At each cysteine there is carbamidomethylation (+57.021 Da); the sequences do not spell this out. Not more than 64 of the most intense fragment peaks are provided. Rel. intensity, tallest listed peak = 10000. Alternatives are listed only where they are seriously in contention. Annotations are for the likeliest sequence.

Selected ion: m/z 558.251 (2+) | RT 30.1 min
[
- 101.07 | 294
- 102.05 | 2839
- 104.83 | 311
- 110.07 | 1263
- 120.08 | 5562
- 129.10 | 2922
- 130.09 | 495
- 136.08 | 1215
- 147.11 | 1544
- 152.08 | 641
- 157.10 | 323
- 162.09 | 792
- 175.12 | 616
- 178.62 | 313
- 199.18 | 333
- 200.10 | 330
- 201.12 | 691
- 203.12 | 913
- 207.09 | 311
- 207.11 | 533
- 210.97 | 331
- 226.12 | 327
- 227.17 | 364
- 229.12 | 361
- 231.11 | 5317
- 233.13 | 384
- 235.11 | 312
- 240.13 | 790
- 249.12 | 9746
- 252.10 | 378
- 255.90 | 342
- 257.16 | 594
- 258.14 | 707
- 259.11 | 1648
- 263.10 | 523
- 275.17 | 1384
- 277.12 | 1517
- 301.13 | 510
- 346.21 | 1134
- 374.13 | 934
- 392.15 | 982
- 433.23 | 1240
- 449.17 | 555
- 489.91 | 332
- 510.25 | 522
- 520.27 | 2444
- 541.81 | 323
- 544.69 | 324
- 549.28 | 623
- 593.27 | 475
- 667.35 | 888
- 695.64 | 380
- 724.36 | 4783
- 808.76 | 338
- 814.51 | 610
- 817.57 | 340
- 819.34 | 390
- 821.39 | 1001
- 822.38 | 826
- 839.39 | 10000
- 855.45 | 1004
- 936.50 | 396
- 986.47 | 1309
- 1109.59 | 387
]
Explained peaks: 101.07 -> immonium Q, 102.05 -> a1, 120.08 -> immonium F, 129.10 -> y1-H2O, 130.09 -> y1-NH3, 147.11 -> y1, 200.10 -> int(AQ), 207.11 -> int(FS-CO), 235.11 -> int(FS), 249.12 -> a2, 257.16 -> y2-H2O, 258.14 -> y2-NH3, 259.11 -> b2-H2O, 263.10 -> int(FD), 275.17 -> y2, 277.12 -> b2, 346.21 -> y3, 374.13 -> b3-H2O, 392.15 -> b3, 433.23 -> y4, 449.17 -> b4, 520.27 -> y5, 667.35 -> y6, 724.36 -> y7, 821.39 -> y8-H2O, 839.39 -> y8, 986.47 -> y9
Likeliest peptide: [+42.0106]-SFDGFSSAQK 0.99
Formula: C49H70N12O18; Theoretical neutral mass: 1114.4931 Da; Protein: Heme-binding protein 2 (HEBP2, Q9Y5Z4); Precursor neutral mass: 1114.487 Da; Order not fixed by the main ion series: none

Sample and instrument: The biological source of the sample is Homo sapiens. Peptides were generated by digestion with trypsin. Fragmentation used: HCD.